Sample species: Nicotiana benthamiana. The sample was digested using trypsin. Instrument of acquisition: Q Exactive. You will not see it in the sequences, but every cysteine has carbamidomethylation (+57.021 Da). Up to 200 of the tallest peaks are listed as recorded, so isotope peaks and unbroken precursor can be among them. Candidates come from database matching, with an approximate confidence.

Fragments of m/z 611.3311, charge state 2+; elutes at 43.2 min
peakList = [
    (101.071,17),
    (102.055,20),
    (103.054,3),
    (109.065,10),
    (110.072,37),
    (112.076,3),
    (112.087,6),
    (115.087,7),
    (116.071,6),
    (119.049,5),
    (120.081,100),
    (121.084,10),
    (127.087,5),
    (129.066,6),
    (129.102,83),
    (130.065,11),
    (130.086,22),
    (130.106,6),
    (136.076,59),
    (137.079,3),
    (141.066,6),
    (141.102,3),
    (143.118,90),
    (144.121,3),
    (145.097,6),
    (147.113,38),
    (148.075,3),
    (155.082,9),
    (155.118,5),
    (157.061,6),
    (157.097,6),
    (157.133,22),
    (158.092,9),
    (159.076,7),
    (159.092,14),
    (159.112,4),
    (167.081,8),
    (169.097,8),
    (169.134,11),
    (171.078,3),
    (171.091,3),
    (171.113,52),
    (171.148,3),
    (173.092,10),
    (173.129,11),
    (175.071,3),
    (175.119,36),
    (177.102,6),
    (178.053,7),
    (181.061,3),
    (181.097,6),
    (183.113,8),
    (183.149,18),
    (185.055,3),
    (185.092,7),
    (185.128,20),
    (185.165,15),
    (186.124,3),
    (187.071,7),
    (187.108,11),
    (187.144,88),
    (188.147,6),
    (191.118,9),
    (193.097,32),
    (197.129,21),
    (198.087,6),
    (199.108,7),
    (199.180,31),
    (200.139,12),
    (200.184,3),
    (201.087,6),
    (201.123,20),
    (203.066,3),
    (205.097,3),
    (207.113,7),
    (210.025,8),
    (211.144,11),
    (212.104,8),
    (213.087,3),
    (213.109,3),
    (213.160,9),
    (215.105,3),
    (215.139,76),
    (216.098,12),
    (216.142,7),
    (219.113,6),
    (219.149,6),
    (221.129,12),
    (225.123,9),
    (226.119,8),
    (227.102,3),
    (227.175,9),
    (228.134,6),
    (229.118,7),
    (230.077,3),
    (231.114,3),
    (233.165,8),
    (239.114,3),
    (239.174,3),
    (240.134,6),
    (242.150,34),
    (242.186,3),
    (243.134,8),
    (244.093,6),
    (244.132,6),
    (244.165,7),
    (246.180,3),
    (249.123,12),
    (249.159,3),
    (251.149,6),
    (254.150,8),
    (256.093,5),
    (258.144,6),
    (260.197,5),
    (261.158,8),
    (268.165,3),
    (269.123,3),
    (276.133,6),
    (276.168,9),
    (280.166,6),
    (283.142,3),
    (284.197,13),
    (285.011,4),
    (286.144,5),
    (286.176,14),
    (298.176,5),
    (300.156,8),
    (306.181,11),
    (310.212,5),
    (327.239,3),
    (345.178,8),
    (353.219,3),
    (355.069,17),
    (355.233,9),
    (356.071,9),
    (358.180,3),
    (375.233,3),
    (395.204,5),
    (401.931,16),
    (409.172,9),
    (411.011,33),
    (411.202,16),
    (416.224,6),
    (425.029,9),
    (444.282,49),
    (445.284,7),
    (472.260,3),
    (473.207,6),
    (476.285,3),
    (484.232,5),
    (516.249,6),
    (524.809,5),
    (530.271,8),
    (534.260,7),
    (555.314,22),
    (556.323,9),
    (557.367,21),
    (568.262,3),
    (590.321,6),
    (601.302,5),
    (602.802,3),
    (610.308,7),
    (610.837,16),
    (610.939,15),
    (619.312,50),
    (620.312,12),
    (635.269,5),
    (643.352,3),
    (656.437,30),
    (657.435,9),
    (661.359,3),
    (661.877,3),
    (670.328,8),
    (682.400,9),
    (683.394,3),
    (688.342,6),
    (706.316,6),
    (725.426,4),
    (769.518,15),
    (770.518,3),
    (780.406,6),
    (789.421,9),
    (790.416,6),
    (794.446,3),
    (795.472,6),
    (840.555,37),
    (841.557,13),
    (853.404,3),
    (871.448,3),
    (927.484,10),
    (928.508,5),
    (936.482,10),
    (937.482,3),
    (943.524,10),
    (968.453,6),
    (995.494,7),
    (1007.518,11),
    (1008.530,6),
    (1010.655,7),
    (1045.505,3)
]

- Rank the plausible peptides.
  TLAFGIPIM(ox)DK 0.99

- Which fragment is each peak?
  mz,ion
147.11,y1 +K
409.17,y3 +M(ox)D
619.31,y5 +PI
789.42,y7 +GI
936.48,y8 +F
1007.52,y9 +A
215.14,b2 +TL
286.18,b3 +A
129.10,y1-H2O
130.09,y1-NH3
244.13,y2-H2O
345.18,y3-CH4SO
555.31,y5-CH4SO
601.30,y5-H2O
943.52,y9-CH4SO
197.13,b2-H2O
268.17,b3-H2O
472.26,b5-H2O
682.40,b7-H2O
795.47,b8-H2O
187.14,a2
276.13,internal-AFG
358.18,internal-PIM(ox)
473.21,internal-PIM(ox)D
120.08,F immonium
121.08,F immonium isotope
130.11,y1-H2O isotope
188.15,a2 isotope
216.14,b2 isotope
620.31,y5 isotope
937.48,y8 isotope
1008.53,y9 isotope

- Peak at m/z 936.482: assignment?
  It is y8 at m/z 936.482: the last 8 residues (FGIPIMDK), charge 1+.

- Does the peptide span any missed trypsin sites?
  Zero missed sites.